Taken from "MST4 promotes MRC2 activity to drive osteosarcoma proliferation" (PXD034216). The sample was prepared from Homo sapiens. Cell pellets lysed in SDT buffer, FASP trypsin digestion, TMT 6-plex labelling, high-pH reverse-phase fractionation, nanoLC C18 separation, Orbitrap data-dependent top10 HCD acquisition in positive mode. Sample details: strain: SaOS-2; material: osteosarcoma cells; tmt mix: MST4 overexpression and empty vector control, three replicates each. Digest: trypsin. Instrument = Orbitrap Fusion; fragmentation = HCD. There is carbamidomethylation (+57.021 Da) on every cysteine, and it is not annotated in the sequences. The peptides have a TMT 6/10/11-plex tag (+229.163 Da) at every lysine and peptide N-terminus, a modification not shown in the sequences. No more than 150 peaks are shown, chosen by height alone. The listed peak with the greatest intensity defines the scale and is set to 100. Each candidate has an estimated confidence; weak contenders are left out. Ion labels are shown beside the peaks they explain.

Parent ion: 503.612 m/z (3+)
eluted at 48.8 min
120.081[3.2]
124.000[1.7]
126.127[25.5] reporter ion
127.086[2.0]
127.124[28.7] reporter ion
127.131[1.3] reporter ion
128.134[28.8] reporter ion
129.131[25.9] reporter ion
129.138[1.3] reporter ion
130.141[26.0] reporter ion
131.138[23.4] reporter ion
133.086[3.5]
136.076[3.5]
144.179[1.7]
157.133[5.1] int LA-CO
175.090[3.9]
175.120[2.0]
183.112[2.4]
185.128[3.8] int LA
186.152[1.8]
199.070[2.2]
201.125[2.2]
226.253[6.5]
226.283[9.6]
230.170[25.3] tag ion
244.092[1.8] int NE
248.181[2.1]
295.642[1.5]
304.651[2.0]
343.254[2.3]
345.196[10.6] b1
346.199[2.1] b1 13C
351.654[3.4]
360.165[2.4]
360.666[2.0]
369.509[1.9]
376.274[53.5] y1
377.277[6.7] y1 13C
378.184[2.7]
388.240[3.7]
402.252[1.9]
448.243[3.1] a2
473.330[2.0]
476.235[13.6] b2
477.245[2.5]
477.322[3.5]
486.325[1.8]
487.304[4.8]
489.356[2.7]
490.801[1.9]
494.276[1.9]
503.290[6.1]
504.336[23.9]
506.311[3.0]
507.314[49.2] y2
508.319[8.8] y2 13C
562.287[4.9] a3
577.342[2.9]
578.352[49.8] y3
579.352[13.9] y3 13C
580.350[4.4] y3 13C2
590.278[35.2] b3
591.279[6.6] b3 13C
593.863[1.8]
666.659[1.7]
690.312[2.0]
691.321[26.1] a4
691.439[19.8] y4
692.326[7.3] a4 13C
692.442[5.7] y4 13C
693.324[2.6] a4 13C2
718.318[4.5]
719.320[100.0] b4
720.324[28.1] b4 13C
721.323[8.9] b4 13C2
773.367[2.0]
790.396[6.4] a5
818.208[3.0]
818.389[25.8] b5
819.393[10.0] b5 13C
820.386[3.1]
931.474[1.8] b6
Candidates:
- DMNEVLAMK (prob. 99%)
Cleavages seen: 8 of 8